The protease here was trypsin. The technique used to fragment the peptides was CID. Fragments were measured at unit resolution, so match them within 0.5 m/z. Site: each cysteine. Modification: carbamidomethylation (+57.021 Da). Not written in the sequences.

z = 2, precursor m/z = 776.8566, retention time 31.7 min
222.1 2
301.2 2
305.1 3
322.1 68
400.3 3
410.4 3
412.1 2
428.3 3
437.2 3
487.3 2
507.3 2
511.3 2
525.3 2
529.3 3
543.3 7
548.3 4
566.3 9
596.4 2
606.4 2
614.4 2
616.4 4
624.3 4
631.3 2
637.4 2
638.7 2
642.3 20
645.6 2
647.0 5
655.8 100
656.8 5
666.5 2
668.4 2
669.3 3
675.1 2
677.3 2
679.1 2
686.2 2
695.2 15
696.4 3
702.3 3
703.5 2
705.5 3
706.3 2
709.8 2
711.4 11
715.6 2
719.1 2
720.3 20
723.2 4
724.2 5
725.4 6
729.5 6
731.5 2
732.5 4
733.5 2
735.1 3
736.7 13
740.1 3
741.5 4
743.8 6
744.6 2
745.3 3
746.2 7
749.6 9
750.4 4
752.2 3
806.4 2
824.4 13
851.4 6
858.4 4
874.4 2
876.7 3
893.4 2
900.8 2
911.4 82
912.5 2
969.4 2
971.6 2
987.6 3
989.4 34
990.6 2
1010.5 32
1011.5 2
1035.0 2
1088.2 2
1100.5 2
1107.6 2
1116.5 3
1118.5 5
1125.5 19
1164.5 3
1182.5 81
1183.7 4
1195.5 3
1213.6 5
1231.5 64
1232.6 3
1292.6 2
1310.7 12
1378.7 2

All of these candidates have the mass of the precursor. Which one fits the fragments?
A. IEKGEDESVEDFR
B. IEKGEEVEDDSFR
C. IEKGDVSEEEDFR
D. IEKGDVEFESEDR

C, i.e. IEKGDVSEEEDFR.

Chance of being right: 99%
Peaks accounted for: 655.8 [y11^2], 911.4 [y7], 1182.5 [y10], 322.1 [y2], 1231.5 [b11], 1010.5 [y8], 720.3 [y12^2], 642.3 [b6], 1125.5 [y9], 695.2 [y5], 824.4 [y6], 1310.7 [y11], 711.4 [b7-18], 566.3 [y4], 543.3 [b5], 729.5 [b7], 1213.6 [b11-18], 858.4 [b8], 624.3 [b6-18], 1183.7 [y10+i], 548.3 [y4-18], 696.4 [y5+i], 1116.5 [b10], 987.6 [b9], 400.3 [a4], 437.2 [y3], 1232.6 [b11+i], 1164.5 [y10-18], 428.3 [b4], 305.1 [y2-17], 1378.7 [b12], 1292.6 [y11-18], 912.5 [y7+i], 806.4 [y6-18], 614.4 [a6], 893.4 [y7-18], 525.3 [b5-18], 1011.5 [y8+i], 969.4 [b9-18]